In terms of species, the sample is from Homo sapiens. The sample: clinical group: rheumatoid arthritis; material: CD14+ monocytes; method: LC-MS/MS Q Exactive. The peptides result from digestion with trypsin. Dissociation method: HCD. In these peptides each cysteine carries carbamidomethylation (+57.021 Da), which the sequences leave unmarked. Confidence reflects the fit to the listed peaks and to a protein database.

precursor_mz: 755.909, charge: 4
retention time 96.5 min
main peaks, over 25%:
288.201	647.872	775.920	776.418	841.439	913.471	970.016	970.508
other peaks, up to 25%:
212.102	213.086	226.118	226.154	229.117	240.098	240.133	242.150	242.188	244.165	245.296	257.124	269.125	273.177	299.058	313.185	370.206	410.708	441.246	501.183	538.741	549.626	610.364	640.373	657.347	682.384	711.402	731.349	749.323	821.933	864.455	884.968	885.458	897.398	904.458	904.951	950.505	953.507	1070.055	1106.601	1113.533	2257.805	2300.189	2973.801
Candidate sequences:
1. AQLQQIQASLLGSMEQALRGQASPAPAVR via the M+1 peak	90%
Modifications: none
Chemical formula: C128H219N41O41S
Theoretical neutral mass: 3018.6033 Da
Share of listed intensity explained: 52%
Bond coverage: 12 of 28
From protein: Hexokinase-3 (HK3, P52790)
Position in protein: 45-73
Observed mass: 3019.607 Da (M+1 peak)
Order not shown by the fragments: A1-L3, Q5-I6, Q7-A8, S9-L10, Q16-R19, G20-S23, P24-R29
Marked peaks: 240.133 is int(APA); 242.150 is int(QL); 257.124 is int(QQ); 313.185 is b3+; 370.206 is int(QLQ); 441.246 is b4+; 610.364 is y6+; 682.384 is b6+; 711.402 is y14++; 775.920 is y15++; 776.418 is y15++ M+1; 841.439 is y16++; 864.455 is b8-NH3+; 884.968 is y17++; 904.458 is y18-H2O++; 904.951 is y18-NH3++; 913.471 is y18++; 950.505 is b9-H2O+; 953.507 is y10+; 970.016 is y19++; 1070.055 is y21++